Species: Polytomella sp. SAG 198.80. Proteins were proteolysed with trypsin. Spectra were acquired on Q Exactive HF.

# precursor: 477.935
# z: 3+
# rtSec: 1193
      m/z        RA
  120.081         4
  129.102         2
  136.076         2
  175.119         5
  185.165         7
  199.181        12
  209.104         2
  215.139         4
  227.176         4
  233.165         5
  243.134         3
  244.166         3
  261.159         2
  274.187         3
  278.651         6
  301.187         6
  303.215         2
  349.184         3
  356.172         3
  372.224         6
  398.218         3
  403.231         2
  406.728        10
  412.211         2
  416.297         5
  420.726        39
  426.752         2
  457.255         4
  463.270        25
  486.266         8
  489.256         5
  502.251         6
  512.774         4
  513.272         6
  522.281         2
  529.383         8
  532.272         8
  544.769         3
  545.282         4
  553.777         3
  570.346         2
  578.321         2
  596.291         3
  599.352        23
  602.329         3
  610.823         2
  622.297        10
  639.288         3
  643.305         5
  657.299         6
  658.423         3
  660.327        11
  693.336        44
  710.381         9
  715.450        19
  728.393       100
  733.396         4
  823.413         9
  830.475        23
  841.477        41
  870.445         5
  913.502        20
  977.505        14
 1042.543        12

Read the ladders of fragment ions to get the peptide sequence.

The 3+ precursor ion, m/z 477.935, has neutral mass 1430.783 Da.

y-ion ladder, read starting at the C-terminus, from H2O plus a proton (19.018):
y1 175.119: +156.101 = R
y2 303.215: +128.096 = K
y3 416.297: +113.082 = L/I
y4 529.383: +113.086 = L/I
y5 658.423: +129.040 = E
y6 715.450: +57.027 = G
y7 830.475: +115.025 = D
y8 977.505: +147.030 = M(+15.99)
Gap from the last y ion to MH+: 454.29 = an unresolved gap

The steps fix [gap 454.29]M(+15.99)DGELLKR, where a mass stands for residues that they leave open. L is written for L/I.

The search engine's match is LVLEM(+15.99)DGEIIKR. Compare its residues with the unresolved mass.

454.29 = LVLE (calculated 454.279)
Peptide mass: 1430.780 Da (calculated).

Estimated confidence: 0.99
Fragment assignments:
175.119: y1
185.165: a2
303.215: y2
406.728: y7-18^2+
416.297: y3
489.256: y8^2+
529.383: y4
544.769: y9-18^2+
553.777: y9^2+
602.329: b5
658.423: y5
715.450: y6
830.475: y7
977.505: y8
Probable co-eluting peptide: LLELNAGPK, 2+, precursor 477.79. Ions: b2 227.176, y2 244.166, y3 301.187, y4 372.224, y5 486.266, y6 599.352, y7 728.393, y8 841.477